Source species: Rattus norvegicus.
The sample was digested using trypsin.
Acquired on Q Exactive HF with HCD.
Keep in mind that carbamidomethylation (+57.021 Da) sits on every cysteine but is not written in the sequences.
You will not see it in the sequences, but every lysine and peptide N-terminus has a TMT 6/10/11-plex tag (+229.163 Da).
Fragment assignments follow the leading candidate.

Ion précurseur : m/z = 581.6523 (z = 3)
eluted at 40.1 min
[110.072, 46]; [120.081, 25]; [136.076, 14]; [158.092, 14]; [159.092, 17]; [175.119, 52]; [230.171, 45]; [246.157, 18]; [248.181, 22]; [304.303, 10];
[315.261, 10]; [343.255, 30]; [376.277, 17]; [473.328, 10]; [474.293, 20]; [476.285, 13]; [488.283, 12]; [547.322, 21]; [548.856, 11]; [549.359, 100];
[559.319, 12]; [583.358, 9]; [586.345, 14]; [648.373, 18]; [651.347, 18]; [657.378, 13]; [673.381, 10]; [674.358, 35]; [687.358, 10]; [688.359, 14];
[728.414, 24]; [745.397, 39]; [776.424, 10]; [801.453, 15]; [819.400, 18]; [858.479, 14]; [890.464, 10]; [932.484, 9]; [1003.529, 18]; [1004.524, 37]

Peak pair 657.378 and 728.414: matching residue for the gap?
Peak-to-peak difference 71.036; matches alanine (A), residue mass 71.037.

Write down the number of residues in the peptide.
13 amino acid residues.

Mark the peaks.
175.12	y1 +R
246.16	y2 +A
488.28	y4 +IE
651.35	y5 +Y
586.35	b3 +QLD
657.38	b4 +A
728.41	b5 +A
158.09	y1-NH3
110.07	imm(H)
136.08	imm(Y)
230.17	cleaved tag

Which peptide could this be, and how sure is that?
- QLDAAINHYIEAR: 95%